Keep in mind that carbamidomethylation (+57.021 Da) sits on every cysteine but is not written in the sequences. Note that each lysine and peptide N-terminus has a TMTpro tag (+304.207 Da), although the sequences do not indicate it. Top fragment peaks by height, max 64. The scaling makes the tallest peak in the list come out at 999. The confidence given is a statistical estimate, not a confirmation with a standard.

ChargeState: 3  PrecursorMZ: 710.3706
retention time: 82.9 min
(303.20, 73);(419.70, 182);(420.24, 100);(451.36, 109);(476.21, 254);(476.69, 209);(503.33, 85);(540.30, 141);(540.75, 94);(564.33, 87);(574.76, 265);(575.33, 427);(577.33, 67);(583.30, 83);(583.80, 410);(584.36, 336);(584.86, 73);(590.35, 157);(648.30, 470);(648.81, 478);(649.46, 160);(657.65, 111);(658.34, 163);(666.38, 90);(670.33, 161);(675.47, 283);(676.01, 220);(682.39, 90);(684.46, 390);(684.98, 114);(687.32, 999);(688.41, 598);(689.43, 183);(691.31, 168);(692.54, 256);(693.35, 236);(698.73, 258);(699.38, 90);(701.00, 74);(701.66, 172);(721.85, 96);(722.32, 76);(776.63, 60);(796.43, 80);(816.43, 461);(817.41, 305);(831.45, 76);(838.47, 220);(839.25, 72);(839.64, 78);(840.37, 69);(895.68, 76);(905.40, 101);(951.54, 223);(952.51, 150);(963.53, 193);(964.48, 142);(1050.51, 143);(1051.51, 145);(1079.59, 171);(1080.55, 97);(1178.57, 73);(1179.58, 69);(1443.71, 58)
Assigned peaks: 303.20 = y2; 503.33 = y4; 590.35 = y5; 687.32 = y6; 816.43 = y7; 963.53 = y8; 1050.51 = y9; 1178.57 = y10; 577.33 = b3; 691.31 = b4; 838.47 = b5; 419.70 = b5^2+; 951.54 = b6; 1079.59 = b7; 540.30 = b7^2+; 583.80 = b8^2+; 657.65 = b9^2+; 721.85 = b10^2+; 670.33 = y6-NH3; 648.30 = b9-H2O^2+; 817.41 = y7 iso1; 952.51 = b6 iso1; 964.48 = y8 iso1; 1080.55 = b7 iso1; 1179.58 = y10 iso1
Putative peptide: NSANFLQSFEPSSIQR
Confidence in the match: high, 99%
PTMs: only the fixed ones; Theoretical neutral mass: 2128.0874 Da; Precursor error: +1.2 ppm; Matched intensity: 44%; Observed mass: 2128.090 Da

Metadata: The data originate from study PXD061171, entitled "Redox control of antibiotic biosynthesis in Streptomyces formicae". The sample originates from Streptomyces formicae. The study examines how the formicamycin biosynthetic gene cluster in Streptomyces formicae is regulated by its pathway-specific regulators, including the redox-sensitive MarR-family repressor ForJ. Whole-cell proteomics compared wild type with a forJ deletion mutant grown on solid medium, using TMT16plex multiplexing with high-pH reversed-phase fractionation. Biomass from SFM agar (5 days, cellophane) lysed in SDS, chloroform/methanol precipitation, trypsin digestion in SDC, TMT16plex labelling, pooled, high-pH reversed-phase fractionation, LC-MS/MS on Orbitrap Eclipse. Sample details: material: whole-cell biomass; medium: SFM agar; time: 5 days growth. Proteolytic enzyme: trypsin. Mass spectrometer: Orbitrap Eclipse. Fragmentation method: CID. The fragment scans are low resolution (about ±0.5 m/z).